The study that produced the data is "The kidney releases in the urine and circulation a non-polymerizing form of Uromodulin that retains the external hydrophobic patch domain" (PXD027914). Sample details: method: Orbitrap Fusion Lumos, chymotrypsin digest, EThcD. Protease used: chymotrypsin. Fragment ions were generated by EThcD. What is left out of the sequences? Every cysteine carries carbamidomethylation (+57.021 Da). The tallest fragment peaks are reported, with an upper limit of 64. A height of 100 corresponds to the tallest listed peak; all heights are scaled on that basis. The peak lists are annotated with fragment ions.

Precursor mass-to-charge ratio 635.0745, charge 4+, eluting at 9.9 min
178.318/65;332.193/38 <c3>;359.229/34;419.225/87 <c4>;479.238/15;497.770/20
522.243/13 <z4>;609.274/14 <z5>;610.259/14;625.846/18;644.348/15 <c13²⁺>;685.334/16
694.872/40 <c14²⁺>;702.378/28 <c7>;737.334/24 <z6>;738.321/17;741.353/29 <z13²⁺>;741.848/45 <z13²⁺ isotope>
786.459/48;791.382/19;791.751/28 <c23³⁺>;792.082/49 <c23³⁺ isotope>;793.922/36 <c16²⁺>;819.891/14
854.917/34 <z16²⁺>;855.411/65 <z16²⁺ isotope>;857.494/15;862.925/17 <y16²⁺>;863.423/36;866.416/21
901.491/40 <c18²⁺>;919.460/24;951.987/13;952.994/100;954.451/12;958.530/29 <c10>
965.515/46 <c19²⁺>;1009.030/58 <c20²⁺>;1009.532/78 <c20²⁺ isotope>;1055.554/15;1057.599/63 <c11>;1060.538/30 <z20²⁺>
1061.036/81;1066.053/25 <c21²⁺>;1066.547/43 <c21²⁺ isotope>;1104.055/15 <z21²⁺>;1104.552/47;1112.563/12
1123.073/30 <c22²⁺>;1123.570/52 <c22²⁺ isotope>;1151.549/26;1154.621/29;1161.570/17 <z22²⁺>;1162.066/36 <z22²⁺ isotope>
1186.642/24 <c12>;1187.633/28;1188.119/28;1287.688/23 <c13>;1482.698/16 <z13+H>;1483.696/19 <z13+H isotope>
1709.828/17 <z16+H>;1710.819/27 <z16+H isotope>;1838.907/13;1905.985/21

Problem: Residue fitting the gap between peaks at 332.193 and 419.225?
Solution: For a gap of 87.032, the match is serine (S), with residue mass 87.032.

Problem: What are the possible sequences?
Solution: KADSSPVKAGVETTTPSKQSNNKY
Probability correct: 99%